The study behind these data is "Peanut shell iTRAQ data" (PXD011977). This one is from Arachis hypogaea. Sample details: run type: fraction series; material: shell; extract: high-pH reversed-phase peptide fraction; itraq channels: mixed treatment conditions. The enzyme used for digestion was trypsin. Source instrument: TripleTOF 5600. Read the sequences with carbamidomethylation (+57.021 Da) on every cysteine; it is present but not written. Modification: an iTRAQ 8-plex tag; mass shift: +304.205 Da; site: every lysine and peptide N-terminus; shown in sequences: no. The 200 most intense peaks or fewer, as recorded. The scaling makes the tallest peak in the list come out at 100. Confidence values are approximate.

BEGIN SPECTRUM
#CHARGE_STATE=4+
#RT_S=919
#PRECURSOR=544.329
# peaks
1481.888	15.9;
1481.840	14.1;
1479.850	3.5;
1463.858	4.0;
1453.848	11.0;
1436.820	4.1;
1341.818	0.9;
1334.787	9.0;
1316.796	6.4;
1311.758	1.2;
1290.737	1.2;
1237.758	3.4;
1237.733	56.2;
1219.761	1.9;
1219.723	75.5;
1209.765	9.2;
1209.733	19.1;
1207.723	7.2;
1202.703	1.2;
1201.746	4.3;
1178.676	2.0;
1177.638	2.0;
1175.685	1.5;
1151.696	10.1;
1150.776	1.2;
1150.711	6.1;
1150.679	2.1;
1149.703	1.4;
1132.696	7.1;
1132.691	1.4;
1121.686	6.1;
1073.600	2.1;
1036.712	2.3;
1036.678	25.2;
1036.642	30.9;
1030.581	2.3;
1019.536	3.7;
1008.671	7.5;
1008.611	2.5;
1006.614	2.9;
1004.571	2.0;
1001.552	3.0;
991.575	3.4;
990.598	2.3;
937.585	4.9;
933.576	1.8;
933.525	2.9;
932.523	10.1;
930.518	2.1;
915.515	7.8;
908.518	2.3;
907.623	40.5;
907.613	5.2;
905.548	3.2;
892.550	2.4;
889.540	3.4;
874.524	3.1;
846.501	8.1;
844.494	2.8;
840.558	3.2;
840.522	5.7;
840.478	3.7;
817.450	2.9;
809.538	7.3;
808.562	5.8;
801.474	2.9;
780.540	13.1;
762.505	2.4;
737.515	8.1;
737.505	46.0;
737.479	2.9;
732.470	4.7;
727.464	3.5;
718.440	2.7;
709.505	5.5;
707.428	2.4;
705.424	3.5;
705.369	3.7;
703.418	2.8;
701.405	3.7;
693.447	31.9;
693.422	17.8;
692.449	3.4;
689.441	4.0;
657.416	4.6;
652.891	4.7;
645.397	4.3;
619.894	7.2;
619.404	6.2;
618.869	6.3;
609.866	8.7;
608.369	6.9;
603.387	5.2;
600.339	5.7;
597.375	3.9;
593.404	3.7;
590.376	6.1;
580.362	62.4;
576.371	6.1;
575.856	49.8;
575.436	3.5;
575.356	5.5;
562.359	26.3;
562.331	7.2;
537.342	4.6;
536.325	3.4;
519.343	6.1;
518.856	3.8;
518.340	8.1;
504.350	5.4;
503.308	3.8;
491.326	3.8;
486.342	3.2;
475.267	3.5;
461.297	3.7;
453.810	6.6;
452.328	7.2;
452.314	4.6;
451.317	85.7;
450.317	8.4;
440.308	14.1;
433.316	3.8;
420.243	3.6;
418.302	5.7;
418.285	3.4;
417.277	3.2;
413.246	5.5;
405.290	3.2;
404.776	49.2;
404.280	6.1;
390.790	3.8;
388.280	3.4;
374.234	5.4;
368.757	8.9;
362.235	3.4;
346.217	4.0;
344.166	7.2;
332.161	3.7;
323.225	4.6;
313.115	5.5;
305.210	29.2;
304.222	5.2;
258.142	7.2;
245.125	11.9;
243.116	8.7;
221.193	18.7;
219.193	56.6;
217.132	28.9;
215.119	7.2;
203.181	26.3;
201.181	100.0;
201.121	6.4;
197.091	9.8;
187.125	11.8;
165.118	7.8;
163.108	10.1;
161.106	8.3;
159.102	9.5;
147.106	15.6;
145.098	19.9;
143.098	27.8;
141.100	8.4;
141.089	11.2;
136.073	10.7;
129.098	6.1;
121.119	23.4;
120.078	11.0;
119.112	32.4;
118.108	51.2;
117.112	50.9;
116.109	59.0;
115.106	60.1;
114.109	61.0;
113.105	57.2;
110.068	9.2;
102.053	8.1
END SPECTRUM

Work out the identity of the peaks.
y1 +K (451.317) | y2 +E (580.362) | y3 +L (693.447) | y4 +F (840.522) | y5 +P (937.585) | b1 +K (737.515) | b2 +A (808.562) | b2(2+) (404.776) | b3 +V (907.623) | b4 +E (1036.678) | b5 +N (1150.711) | b5(2+) (575.856) | b6 +S (1237.733) | b7 +P (1334.787) | b8 +F (1481.840) | y2-H2O (562.359) | b5-H2O (1132.696) | b6-H2O (1219.723) | b7-H2O (1316.796) | b8-H2O (1463.858) | a1 (709.505) | a2 (780.540) | a4 (1008.671) | SPF internal (332.161) | reporter (113.105) | reporter (114.109) | reporter (115.106) | reporter (116.109) | reporter (117.112) | reporter (118.108) | reporter (119.112) | reporter (121.119)

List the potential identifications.
KAVENSPFLEK, very strong

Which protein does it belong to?
Histidine kinase/HSP90-like ATPase domain-containing protein (Ahy_A07g031110, A0A445C2X2), residues 471 to 481; number of other genes with the same peptide: 3.

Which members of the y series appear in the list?
y1, y2, y3, y4 and y5.